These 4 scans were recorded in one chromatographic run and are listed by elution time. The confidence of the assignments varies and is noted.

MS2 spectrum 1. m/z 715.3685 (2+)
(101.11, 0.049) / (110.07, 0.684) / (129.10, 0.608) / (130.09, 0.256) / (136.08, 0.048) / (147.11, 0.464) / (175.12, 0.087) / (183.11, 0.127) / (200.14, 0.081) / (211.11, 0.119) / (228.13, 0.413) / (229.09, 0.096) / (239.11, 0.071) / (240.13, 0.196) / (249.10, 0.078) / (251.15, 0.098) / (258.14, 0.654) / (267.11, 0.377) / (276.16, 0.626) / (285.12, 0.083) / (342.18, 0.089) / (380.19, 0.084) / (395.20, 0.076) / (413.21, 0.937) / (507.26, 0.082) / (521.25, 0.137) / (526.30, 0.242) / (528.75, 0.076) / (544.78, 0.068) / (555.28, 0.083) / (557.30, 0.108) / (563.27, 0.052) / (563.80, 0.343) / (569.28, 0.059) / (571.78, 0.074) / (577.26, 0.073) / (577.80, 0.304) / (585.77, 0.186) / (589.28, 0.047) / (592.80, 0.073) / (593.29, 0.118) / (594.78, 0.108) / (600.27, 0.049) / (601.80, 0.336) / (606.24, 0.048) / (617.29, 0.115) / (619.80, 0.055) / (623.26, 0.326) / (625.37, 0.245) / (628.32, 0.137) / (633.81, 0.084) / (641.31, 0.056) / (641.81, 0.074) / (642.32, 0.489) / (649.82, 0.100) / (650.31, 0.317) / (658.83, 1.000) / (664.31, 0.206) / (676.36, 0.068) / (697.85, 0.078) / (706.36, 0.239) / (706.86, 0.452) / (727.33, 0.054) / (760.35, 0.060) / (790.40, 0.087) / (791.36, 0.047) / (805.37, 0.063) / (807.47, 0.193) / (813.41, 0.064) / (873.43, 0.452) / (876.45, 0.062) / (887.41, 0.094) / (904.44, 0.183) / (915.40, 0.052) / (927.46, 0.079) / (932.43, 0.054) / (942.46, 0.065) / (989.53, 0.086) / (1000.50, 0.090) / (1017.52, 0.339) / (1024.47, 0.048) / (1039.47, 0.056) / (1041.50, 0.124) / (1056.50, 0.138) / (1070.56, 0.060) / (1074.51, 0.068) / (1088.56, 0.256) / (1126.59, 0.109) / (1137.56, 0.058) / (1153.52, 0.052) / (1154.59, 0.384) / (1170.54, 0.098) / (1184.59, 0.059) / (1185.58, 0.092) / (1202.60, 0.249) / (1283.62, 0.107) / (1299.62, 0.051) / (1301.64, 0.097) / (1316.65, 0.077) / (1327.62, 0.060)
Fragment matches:
- imm(K), 101.11
- y1-H2O+, 129.10
- y1-NH3+, 130.09
- y1+, 147.11
- a2+, 200.14
- b2-NH3+, 211.11
- b2+, 228.13
- y2-H2O+, 258.14
- y2+, 276.16
- b3+, 342.18
- b4-H2O+, 395.20
- b4+, 413.21
- b5+, 526.30
- y9++, 544.78
- y10-H2O++, 592.80
- y10-NH3++, 593.29
- y10++, 601.80
- b6+, 625.37
- y11-H2O++, 642.32
- precursor-H2O++, 706.36
- precursor-NH3++, 706.86
- y6+, 805.37
- y7-NH3+, 887.41
- y7+, 904.44
- y8-NH3+, 1000.50
- y8+, 1017.52
- y9-H2O+, 1070.56
- y9+, 1088.56
- a10+, 1126.59
- b10-NH3+, 1137.56
- b10+, 1154.59
- y10-H2O+, 1184.59
- y10-NH3+, 1185.58
- y10+, 1202.60
- b11+, 1283.62
- y11+, 1301.64
Putative peptide: QVNAIVDEVE(cam)EK
How sure: speculative, 15%
Alternatives: QVNAIVDE(cam)VEEK [speculative, 15%]; QVNAIVD(cam)EVEEK [speculative, 10%]
The doubt is over which residue is modified.

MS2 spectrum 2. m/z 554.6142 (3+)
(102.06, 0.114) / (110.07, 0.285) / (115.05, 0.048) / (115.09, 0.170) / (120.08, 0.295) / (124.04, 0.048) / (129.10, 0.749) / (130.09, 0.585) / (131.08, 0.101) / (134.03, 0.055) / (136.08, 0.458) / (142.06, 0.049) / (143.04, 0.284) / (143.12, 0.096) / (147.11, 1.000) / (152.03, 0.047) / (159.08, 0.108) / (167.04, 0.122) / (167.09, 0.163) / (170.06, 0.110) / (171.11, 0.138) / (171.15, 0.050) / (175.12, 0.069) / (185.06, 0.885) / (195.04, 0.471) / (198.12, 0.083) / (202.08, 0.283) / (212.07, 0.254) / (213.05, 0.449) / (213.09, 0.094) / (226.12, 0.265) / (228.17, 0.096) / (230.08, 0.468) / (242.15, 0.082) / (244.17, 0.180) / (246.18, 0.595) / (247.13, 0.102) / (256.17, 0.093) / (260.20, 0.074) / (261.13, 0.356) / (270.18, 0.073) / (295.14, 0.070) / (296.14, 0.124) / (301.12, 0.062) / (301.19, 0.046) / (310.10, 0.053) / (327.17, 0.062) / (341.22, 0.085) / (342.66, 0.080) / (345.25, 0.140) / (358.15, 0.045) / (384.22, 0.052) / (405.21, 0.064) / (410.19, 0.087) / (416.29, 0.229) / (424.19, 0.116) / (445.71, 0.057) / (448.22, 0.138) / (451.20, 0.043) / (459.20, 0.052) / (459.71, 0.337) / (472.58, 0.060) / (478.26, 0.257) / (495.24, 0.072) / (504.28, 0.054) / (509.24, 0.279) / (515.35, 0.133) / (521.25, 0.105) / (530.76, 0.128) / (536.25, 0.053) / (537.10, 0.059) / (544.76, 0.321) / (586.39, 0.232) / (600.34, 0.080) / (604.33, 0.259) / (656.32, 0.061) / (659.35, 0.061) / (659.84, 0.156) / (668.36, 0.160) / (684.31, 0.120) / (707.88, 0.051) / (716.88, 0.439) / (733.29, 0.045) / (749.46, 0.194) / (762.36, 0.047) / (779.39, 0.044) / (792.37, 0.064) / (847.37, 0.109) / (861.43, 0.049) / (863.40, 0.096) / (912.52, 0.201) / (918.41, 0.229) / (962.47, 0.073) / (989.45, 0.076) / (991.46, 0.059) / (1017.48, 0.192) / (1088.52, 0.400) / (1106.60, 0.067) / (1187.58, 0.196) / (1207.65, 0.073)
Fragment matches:
- imm(H), 110.07
- y1-H2O+, 129.10
- y1-NH3+, 130.09
- imm(Y), 136.08
- y1+, 147.11
- a2+, 202.08
- b2-H2O+, 212.07
- b2-NH3+, 213.05
- y2-H2O+, 228.17
- b2+, 230.08
- internal AVA, 242.15
- y2+, 246.18
- internal VAV, 270.18
- b3-NH3+, 310.10
- internal PQT, 327.17
- internal AVAV, 341.22
- y3+, 345.25
- internal YAVA, 405.21
- y4+, 416.29
- internal TH(cam)Y, 459.20
- y12+++, 478.26
- y5+, 515.35
- internal PQTH(cam), 521.25
- y6+, 586.39
- y10++, 604.33
- y11-H2O++, 659.35
- y11-NH3++, 659.84
- y11++, 668.36
- internal PQTH(cam)Y, 684.31
- y12-H2O++, 707.88
- y12++, 716.88
- b6-NH3+, 733.29
- y7+, 749.46
- internal PQTH(cam)YY, 847.37
- y8+, 912.52
- y9+, 1106.60
- y10+, 1207.65
Putative peptide: DNPQTH(cam)YYAVAVVK
How sure: good, 90%

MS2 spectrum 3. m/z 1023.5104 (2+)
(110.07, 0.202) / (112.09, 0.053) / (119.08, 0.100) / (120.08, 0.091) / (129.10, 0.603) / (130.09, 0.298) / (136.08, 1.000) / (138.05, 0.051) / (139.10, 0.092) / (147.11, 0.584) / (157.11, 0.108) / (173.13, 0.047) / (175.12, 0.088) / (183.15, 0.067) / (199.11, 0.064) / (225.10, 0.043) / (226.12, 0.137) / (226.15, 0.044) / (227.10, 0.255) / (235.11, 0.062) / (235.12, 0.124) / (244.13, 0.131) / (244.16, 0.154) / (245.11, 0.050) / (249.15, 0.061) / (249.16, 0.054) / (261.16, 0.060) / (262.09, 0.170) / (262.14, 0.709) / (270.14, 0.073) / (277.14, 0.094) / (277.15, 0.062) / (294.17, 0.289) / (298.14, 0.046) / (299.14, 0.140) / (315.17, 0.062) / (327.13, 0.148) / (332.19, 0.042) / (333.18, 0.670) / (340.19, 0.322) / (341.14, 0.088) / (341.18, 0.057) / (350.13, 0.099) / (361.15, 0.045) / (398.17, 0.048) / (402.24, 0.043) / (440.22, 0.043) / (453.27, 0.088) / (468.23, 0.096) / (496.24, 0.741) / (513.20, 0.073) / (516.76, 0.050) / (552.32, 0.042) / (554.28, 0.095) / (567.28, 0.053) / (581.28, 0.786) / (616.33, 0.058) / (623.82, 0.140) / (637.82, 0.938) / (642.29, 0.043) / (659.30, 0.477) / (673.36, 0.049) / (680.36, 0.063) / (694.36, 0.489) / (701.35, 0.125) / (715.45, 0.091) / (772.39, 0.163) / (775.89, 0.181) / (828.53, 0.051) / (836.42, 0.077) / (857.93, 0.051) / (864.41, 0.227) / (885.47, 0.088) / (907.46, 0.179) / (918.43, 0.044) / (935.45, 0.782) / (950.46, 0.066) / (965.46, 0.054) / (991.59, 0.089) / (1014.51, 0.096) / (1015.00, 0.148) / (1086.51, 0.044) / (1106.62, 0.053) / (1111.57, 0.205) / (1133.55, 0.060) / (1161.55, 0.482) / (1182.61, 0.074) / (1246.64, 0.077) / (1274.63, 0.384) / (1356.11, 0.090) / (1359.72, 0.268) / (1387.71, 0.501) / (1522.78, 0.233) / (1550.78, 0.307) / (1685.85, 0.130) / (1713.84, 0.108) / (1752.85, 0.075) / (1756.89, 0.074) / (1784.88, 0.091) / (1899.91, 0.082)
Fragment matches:
- imm(H), 110.07
- imm(R-NH3), 112.09
- imm(F), 120.08
- y1-H2O+, 129.10
- y1-NH3+, 130.09
- imm(Y), 136.08
- y1+, 147.11
- internal PE-CO, 199.11
- internal PE, 227.10
- internal YA, 235.11
- internal HP, 235.12
- y2-H2O+, 244.13
- y2-NH3+, 245.11
- internal LY-CO, 249.16
- y2+, 262.14
- b2-NH3+, 277.14
- internal LY, 277.15
- b2+, 294.17
- internal APE, 298.14
- internal YY-CO, 299.14
- y3-H2O+, 315.17
- internal YY, 327.13
- y3+, 333.18
- internal PEL, 340.19
- internal YAN(deam), 350.13
- internal YYA, 398.17
- internal LYY, 440.22
- internal PELL, 453.27
- y4+, 496.24
- internal YYAN(deam), 513.20
- b8++, 516.76
- b4+, 554.28
- b9++, 581.28
- internal PELLY, 616.33
- b10++, 637.82
- internal PYFYA, 642.29
- y5+, 659.30
- a5+, 673.36
- b11++, 694.36
- b5+, 701.35
- y6+, 772.39
- b12++, 775.89
- a6+, 836.42
- b6+, 864.41
- y7+, 885.47
- a7+, 907.46
- b7-NH3+, 918.43
- b7+, 935.45
- b15++, 950.46
- y8+, 1014.51
- precursor-NH3++, 1015.00
- y9+, 1111.57
- a9+, 1133.55
- b9+, 1161.55
- y10+, 1182.61
- a10+, 1246.64
- b10+, 1274.63
- a11+, 1359.72
- b11+, 1387.71
- a12+, 1522.78
- b12+, 1550.78
- a13+, 1685.85
- b13+, 1713.84
- y14+, 1752.85
- a14+, 1756.89
- b14+, 1784.88
- b15+, 1899.91
Putative peptide: RHPYFYAPELLYYAN(deam)K
How sure: firm, 99%

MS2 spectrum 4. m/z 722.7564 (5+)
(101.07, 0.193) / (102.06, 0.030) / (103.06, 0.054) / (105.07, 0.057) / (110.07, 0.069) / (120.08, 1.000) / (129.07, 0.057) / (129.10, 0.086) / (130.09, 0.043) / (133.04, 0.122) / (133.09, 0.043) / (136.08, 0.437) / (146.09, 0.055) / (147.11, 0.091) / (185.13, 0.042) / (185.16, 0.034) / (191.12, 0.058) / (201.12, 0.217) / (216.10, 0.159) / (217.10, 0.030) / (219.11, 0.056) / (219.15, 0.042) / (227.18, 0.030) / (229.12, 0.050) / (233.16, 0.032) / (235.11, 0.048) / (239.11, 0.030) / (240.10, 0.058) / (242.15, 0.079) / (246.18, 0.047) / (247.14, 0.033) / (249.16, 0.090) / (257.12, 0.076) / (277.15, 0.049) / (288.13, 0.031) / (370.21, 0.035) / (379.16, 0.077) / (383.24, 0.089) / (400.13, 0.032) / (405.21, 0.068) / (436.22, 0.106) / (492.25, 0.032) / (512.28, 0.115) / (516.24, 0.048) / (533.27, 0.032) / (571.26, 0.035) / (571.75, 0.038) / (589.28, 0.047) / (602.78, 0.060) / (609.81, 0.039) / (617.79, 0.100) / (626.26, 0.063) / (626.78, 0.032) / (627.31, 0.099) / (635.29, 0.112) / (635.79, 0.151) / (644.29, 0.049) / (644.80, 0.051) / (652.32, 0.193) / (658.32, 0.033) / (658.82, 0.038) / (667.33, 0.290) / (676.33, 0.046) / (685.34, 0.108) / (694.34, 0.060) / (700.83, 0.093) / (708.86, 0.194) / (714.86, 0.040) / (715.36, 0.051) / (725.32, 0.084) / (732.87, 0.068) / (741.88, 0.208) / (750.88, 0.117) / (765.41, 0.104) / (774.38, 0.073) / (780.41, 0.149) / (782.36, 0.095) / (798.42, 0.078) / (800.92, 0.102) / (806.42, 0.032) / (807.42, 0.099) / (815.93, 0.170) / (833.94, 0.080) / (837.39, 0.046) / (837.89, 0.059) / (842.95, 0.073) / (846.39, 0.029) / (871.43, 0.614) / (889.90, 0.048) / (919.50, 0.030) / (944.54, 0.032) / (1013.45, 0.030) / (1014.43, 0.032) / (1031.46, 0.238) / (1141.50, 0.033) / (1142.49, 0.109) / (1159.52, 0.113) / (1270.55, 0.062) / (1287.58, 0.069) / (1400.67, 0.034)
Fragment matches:
- imm(Q), 101.07
- imm(E), 102.06
- imm(H), 110.07
- imm(F), 120.08
- y1-H2O+, 129.10
- y1-NH3+, 130.09
- imm(C(cam)), 133.04
- imm(Y), 136.08
- y1+, 147.11
- internal IA, 185.13
- internal AF-CO, 191.12
- a2+, 201.12
- internal SQ, 216.10
- internal FS-H2O, 217.10
- internal AF, 219.11
- internal LI, 227.18
- b2+, 229.12
- internal FS, 235.11
- internal LQ, 242.15
- y2+, 246.18
- internal YL-CO, 249.16
- internal QQ, 257.12
- internal YL, 277.15
- internal LQQ, 370.21
- internal SQY, 379.16
- y3+, 383.24
- internal QYL, 405.21
- y7++, 436.22
- internal SQYL, 492.25
- y4+, 512.28
- y8++, 516.24
- internal QYLQ, 533.27
- y9-H2O++, 571.26
- y9-NH3++, 571.75
- internal PFDEH, 626.26
- y5+, 627.31
- y10-H2O++, 635.29
- y10-NH3++, 635.79
- y10++, 644.29
- y10++ isotope, 644.80
- b11-H2O++, 685.34
- b11++, 694.34
- y11++, 700.83
- b12-H2O++, 741.88
- b12++, 750.88
- y6+, 774.38
- y12++, 782.36
- b13-H2O++, 798.42
- b13++, 807.42
- b14-H2O++, 833.94
- y13-H2O++, 837.39
- y13-NH3++, 837.89
- b14++, 842.95
- y13++, 846.39
- y7+, 871.43
- y8-H2O+, 1013.45
- y8-NH3+, 1014.43
- y8+, 1031.46
- y9-H2O+, 1141.50
- y9-NH3+, 1142.49
- y9+, 1159.52
- y10-NH3+, 1270.55
- y10+, 1287.58
- y11+, 1400.67
Putative peptide: DLGEEHFK(hex)GLVLIAFSQYLQQC(cam)PFDEHVK
How sure: tentative, 60%

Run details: The study's record names Homo sapiens and Mycobacterium tuberculosis H37Rv. EBC lyophilised; 35 µg protein in 5% SDS, TCEP/chloroacetamide, S-Trap trypsin digestion; nanoLC C18 50 cm, 60 min gradient, Q Exactive HF-X DDA top12 HCD; Mascot search against human and M. tuberculosis H37Rv. Sample details: material: exhaled breath condensate; extract: total protein, trypsin digest. The peptides come from proteins digested with trypsin. The instrument used was Q Exactive HF-X.